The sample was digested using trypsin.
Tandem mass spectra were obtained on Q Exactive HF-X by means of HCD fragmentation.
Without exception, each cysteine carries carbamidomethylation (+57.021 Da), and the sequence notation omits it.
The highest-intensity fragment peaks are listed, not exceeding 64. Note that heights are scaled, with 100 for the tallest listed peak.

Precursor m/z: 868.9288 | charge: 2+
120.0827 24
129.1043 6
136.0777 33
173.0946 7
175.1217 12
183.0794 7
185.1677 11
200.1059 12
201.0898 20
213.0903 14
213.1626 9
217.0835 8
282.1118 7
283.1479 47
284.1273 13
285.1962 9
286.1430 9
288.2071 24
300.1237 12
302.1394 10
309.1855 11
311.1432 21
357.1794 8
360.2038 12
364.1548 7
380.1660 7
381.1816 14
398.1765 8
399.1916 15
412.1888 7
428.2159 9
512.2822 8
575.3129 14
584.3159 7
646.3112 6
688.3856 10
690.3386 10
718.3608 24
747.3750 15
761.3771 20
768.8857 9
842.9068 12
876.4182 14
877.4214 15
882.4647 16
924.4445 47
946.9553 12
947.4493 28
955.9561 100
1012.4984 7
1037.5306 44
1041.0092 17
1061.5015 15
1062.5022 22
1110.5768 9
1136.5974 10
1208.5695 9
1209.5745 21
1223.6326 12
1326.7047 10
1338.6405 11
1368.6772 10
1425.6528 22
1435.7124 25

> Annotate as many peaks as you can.
y1-H2O 129.1043
Imm-Y 136.0777
a2 173.0946
b2-H2O 183.0794
b2 201.0898
int(PDS-H2O) 282.1118
b3-H2O 284.1273
int(PDS) 300.1237
b3 302.1394
b4-H2O 381.1816
b4 399.1916
int(PDSVI) 512.2822
y5 575.3129
y6 690.3386
y13^2 718.3608
y7 761.3771
y14^2 768.8857
y8 924.4445
y9 1037.5306
y10 1136.5974
y11 1223.6326
y13 1435.7124

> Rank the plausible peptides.
EATPDSVIYADGEELK
Match probability: 0.99
Likely co-fragmented peptide: YFSEFNAETQDDLR, charge 2, m/z 867.90; its peaks: y1 175.1217, y2 288.2071, b2 311.1432, b3 398.1765, y6 747.3750, y7 876.4182, y8 947.4493, y9 1061.5015, y10 1208.5695